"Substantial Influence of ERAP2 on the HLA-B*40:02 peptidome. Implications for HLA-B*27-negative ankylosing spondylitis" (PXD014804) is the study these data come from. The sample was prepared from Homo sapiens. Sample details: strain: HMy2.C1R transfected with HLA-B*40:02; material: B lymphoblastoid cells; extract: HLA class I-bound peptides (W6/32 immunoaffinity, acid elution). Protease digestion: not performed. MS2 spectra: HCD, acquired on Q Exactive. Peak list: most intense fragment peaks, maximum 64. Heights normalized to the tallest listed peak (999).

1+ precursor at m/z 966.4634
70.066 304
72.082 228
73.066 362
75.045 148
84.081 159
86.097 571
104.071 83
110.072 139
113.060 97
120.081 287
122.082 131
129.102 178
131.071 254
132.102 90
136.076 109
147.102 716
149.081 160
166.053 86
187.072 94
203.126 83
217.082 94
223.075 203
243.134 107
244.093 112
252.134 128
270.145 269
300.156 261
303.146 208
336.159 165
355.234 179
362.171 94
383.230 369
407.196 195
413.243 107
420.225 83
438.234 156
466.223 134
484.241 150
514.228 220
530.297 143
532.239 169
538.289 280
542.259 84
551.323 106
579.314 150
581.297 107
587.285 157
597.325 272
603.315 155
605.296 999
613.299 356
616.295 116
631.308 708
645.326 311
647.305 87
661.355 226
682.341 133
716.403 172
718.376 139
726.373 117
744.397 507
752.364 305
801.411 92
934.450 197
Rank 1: VDFPTAIGM[Oxidation], 0.99
Theoretical neutral mass: 965.4528 Da | Precursor mass error: +3.4 ppm | Explained intensity: 47% | Bond coverage: 6 of 8 | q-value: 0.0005 | Taxon: Homo sapiens | Measured neutral mass: 965.456 Da
What each peak is:
  166.053 y1
  223.075 y2
  336.159 y3
  407.196 y4
  605.296 y6
  752.364 y7
  362.171 b3
  631.308 b6
  744.397 b7
  801.411 b8
  587.285 y6-H2O
  542.259 b5-H2O
  613.299 b6-H2O
  603.315 a6
  716.403 a7
  252.134 internal PTA-H2O
  270.145 internal PTA
  383.230 internal PTAI
  70.066 immonium P
  72.082 immonium V
  86.097 immonium L/I
  120.081 immonium F